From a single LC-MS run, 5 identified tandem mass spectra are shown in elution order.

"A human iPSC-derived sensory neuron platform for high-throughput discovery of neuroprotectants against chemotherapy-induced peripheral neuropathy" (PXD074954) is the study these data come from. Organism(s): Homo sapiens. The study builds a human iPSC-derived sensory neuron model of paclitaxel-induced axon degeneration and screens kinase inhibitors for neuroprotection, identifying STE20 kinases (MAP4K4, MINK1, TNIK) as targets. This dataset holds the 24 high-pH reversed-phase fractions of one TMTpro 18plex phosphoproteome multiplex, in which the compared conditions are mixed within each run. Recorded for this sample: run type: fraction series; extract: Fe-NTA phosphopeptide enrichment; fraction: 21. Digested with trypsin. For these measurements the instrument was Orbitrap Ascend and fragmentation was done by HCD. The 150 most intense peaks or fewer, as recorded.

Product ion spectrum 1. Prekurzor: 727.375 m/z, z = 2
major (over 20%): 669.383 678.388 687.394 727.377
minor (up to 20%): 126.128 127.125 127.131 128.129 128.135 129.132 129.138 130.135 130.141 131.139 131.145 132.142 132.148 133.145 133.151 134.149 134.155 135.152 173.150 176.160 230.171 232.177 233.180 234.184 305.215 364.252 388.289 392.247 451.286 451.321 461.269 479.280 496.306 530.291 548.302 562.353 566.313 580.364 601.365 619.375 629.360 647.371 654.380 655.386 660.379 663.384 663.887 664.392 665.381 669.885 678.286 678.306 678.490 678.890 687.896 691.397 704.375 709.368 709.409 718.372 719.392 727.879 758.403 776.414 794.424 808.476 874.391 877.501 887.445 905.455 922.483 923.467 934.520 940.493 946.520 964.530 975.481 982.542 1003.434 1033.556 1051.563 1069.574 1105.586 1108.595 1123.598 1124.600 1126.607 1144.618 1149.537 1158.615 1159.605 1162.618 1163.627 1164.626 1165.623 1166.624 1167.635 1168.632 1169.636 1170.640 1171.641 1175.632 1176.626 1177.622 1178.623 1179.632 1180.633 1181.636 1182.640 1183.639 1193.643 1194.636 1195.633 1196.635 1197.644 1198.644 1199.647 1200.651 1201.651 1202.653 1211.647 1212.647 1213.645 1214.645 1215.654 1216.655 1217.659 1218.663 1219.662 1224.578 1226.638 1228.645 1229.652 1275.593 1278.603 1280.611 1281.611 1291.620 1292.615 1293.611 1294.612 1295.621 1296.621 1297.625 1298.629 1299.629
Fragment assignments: 126.128 is reporter ion, 127.125 is reporter ion, 127.131 is reporter ion, 128.129 is reporter ion, 128.135 is reporter ion, 129.132 is reporter ion, 129.138 is reporter ion, 130.135 is reporter ion, 130.141 is reporter ion, 131.139 is reporter ion, 131.145 is reporter ion, 132.142 is reporter ion, 132.148 is reporter ion, 133.145 is reporter ion, 133.151 is reporter ion, 134.149 is reporter ion, 134.155 is reporter ion, 135.152 is reporter ion, 305.215 is whole tag, 364.252 is a1, 392.247 is b1, 451.286 is a2, 451.321 is y1, 461.269 is b2-H2O, 479.280 is b2, 548.302 is b3-H3PO4, 562.353 is y2-H2O, 580.364 is y2, 647.371 is b4-H3PO4, 678.388 is precursor-H3PO4²⁺, 678.890 is precursor-H3PO4²⁺ isotope, 691.397 is y3-H2O, 709.409 is y3, 718.372 is precursor-H2O²⁺, 727.377 is precursor²⁺, 727.879 is precursor²⁺ isotope, 776.414 is b5-H3PO4, 808.476 is y4, 874.391 is b5, 877.501 is y5-H3PO4, 905.455 is b6-H3PO4, 964.530 is y6-H3PO4, 975.481 is y5, 1003.434 is b6
Possible sequences:
#1 (+304.21)-SSS(+79.97)VEEK(+304.21) 98%
Precursor neutral mass: 1452.735 Da | Order not shown by the fragments: none

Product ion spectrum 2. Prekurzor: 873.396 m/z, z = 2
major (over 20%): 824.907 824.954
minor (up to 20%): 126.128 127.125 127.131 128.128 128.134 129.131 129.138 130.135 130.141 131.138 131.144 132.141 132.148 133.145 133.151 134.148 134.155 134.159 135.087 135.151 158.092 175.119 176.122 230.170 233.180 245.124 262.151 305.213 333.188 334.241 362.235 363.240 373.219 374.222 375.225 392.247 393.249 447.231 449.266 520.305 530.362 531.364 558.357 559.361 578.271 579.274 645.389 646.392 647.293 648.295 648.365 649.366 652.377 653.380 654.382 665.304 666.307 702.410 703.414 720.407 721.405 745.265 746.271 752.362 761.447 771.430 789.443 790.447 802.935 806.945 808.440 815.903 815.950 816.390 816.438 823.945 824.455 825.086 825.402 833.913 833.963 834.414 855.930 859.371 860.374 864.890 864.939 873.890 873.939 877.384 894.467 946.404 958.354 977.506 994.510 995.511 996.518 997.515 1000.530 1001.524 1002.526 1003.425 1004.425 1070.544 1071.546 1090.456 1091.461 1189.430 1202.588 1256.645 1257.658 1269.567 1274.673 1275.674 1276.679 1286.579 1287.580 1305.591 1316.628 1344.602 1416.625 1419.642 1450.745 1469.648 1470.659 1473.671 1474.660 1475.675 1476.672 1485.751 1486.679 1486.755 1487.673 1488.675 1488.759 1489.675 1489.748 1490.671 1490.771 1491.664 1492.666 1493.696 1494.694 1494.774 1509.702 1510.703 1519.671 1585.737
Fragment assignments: 126.128 is reporter ion, 127.125 is reporter ion, 127.131 is reporter ion, 128.128 is reporter ion, 128.134 is reporter ion, 129.131 is reporter ion, 129.138 is reporter ion, 130.135 is reporter ion, 130.141 is reporter ion, 131.138 is reporter ion, 131.144 is reporter ion, 132.141 is reporter ion, 132.148 is reporter ion, 133.145 is reporter ion, 133.151 is reporter ion, 134.148 is reporter ion, 134.155 is reporter ion, 134.159 is reporter ion, 135.151 is reporter ion, 158.092 is y1-NH3, 175.119 is y1, 176.122 is y1 isotope, 245.124 is y2-NH3, 262.151 is y2, 305.213 is whole tag, 333.188 is y3, 334.241 is a1, 362.235 is b1, 363.240 is b1 isotope, 447.231 is y4, 530.362 is a3, 531.364 is a3 isotope, 558.357 is b3, 559.361 is b3 isotope, 578.271 is y5, 579.274 is y5 isotope, 645.389 is b4, 646.392 is b4 isotope, 647.293 is y6-H3PO4, 648.295 is y6-H3PO4 isotope, 702.410 is b5, 703.414 is b5 isotope, 745.265 is y6, 746.271 is y6 isotope, 761.447 is a6, 771.430 is b6-H2O, 789.443 is b6, 790.447 is b6 isotope, 859.371 is y8-H3PO4, 860.374 is y8-H3PO4 isotope, 864.890 is precursor-NH3²⁺, 946.404 is y9-H3PO4, 1001.524 is b8, 1002.526 is b8 isotope, 1003.425 is y10-H3PO4, 1070.544 is b9-H3PO4, 1071.546 is b9-H3PO4 isotope, 1090.456 is y11-H3PO4, 1286.579 is y13-H3PO4
Possible sequences:
#1 (+304.21)-GPVSGSPDS(+79.97)MNASR 99%
Precursor neutral mass: 1744.777 Da | Order not shown by the fragments: P2-V3, P7-D8

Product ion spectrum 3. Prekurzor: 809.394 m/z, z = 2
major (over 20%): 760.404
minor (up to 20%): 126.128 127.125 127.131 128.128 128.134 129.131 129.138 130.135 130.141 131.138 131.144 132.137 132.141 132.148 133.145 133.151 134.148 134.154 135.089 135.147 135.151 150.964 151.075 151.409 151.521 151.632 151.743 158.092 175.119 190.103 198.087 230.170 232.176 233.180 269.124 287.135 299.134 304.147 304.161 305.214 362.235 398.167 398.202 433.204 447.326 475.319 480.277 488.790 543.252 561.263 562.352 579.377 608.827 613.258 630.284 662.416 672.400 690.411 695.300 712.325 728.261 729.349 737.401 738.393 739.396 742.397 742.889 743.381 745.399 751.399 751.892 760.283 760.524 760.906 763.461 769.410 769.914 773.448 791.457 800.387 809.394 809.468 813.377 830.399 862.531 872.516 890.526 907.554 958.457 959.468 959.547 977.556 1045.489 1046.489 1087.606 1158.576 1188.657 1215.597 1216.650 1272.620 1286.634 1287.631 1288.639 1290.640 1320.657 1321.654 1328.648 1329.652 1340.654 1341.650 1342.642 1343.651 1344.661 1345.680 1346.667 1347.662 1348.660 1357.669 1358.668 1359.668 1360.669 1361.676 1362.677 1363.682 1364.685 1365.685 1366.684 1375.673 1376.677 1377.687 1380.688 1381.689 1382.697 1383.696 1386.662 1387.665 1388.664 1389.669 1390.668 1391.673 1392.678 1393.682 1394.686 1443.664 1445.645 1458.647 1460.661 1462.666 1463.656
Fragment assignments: 126.128 is reporter ion, 127.125 is reporter ion, 127.131 is reporter ion, 128.128 is reporter ion, 128.134 is reporter ion, 129.131 is reporter ion, 129.138 is reporter ion, 130.135 is reporter ion, 130.141 is reporter ion, 131.138 is reporter ion, 131.144 is reporter ion, 132.137 is reporter ion, 132.141 is reporter ion, 132.148 is reporter ion, 133.145 is reporter ion, 133.151 is reporter ion, 134.148 is reporter ion, 134.154 is reporter ion, 135.147 is reporter ion, 135.151 is reporter ion, 158.092 is y1-NH3, 175.119 is y1, 287.135 is y2-NH3, 304.161 is y2, 305.214 is whole tag, 362.235 is b1, 433.204 is y3, 447.326 is a2, 475.319 is b2, 543.252 is y4-H2O, 561.263 is y4, 562.352 is b3, 630.284 is y5-H3PO4, 662.416 is a4, 672.400 is b4-H2O, 690.411 is b4, 728.261 is y5, 729.349 is y6-H3PO4, 760.404 is precursor-H3PO4²⁺, 760.906 is precursor-H3PO4²⁺ isotope, 763.461 is a5, 773.448 is b5-H2O, 791.457 is b5, 800.387 is precursor-H2O²⁺, 809.394 is precursor²⁺, 830.399 is y7-H3PO4, 862.531 is a6, 872.516 is b6-H2O, 890.526 is b6, 958.457 is y8-H3PO4, 959.468 is y8-H3PO4 isotope, 959.547 is b7-H3PO4, 1045.489 is y9-H3PO4, 1046.489 is y9-H3PO4 isotope, 1087.606 is b8-H3PO4, 1158.576 is y10-H3PO4, 1216.650 is b9-H3PO4, 1345.680 is b10-H3PO4, 1443.664 is b10
Possible sequences:
#1 (+304.21)-GLSQTVS(+79.97)QEER 99%
Precursor neutral mass: 1616.773 Da | Order not shown by the fragments: none

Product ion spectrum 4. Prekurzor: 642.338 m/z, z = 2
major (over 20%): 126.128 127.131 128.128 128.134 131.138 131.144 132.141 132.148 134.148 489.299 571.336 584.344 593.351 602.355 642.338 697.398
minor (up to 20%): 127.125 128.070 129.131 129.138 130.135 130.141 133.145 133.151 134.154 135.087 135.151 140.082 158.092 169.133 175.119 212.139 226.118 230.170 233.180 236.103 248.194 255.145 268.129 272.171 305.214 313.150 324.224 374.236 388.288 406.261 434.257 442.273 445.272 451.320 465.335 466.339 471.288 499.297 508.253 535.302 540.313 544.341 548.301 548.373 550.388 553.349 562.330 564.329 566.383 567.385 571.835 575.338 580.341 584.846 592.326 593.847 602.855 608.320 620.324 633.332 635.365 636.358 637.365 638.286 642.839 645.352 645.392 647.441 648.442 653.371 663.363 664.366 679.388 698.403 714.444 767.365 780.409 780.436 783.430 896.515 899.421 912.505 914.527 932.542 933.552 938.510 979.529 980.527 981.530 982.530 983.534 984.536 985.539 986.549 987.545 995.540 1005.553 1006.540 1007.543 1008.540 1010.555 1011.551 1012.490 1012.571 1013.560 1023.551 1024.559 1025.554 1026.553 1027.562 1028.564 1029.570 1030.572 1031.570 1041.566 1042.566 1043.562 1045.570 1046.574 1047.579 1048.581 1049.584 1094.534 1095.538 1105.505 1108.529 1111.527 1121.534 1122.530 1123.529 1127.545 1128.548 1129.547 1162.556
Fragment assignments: 126.128 is reporter ion, 127.125 is reporter ion, 127.131 is reporter ion, 128.128 is reporter ion, 128.134 is reporter ion, 129.131 is reporter ion, 129.138 is reporter ion, 130.135 is reporter ion, 130.141 is reporter ion, 131.138 is reporter ion, 131.144 is reporter ion, 132.141 is reporter ion, 132.148 is reporter ion, 133.145 is reporter ion, 133.151 is reporter ion, 134.148 is reporter ion, 134.154 is reporter ion, 135.151 is reporter ion, 158.092 is y1-NH3, 175.119 is y1, 255.145 is y2-NH3, 272.171 is y2, 305.214 is whole tag, 313.150 is int. PTGG, 406.261 is b1, 442.273 is y4, 489.299 is b2-H3PO4, 499.297 is y5, 593.351 is precursor-H3PO4²⁺, 593.847 is precursor-H3PO4²⁺ isotope, 633.332 is precursor-H2O²⁺, 642.338 is precursor²⁺, 642.839 is precursor²⁺ isotope, 679.388 is y7-H2O, 697.398 is y7, 698.403 is y7 isotope, 767.365 is b4-H2O, 780.436 is y8-H3PO4, 899.421 is b6, 914.527 is b7-H3PO4
Possible sequences:
#1 (+304.21)-TT(+79.97)PTGGLPR 99%
Precursor neutral mass: 1282.661 Da | Order not shown by the fragments: P3-T4

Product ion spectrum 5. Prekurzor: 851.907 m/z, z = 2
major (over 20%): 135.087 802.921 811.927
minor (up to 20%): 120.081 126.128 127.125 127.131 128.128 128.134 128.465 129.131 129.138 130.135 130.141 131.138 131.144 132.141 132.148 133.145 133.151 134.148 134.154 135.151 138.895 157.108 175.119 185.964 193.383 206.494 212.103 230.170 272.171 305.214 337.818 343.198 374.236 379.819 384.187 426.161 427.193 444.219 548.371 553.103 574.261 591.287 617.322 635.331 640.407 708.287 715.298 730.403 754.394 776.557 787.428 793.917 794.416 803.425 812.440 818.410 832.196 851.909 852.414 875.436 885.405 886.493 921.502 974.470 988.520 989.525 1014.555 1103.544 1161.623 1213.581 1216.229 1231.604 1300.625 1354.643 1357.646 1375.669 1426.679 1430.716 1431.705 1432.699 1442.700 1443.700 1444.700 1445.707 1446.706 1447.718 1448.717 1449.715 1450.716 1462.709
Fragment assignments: 120.081 is imm(F), 126.128 is reporter ion, 127.125 is reporter ion, 127.131 is reporter ion, 128.128 is reporter ion, 128.134 is reporter ion, 129.131 is reporter ion, 129.138 is reporter ion, 130.135 is reporter ion, 130.141 is reporter ion, 131.138 is reporter ion, 131.144 is reporter ion, 132.141 is reporter ion, 132.148 is reporter ion, 133.145 is reporter ion, 133.151 is reporter ion, 134.148 is reporter ion, 134.154 is reporter ion, 135.151 is reporter ion, 157.108 is y1-H2O, 175.119 is y1, 305.214 is whole tag, 427.193 is y4-NH3, 444.219 is y4, 574.261 is y5-NH3, 591.287 is y5, 617.322 is b3-H3PO4, 715.298 is b3, 730.403 is b4-H3PO4, 787.428 is b5-H3PO4, 802.921 is precursor-H3PO4²⁺, 803.425 is precursor-H3PO4²⁺ isotope, 818.410 is y7, 851.909 is precursor²⁺, 852.414 is precursor²⁺ isotope, 875.436 is y8, 885.405 is b5, 886.493 is b6-H3PO4, 988.520 is y9, 989.525 is y9 isotope, 1014.555 is b7-H3PO4, 1103.544 is y10, 1161.623 is b8-H3PO4, 1231.604 is y11, 1430.716 is b11-H3PO4
Possible sequences:
#1 (+304.21)-S(+79.97)QDLGVQFPGDR 99%
Precursor neutral mass: 1701.799 Da | Order not shown by the fragments: V6-Q7, P9-D11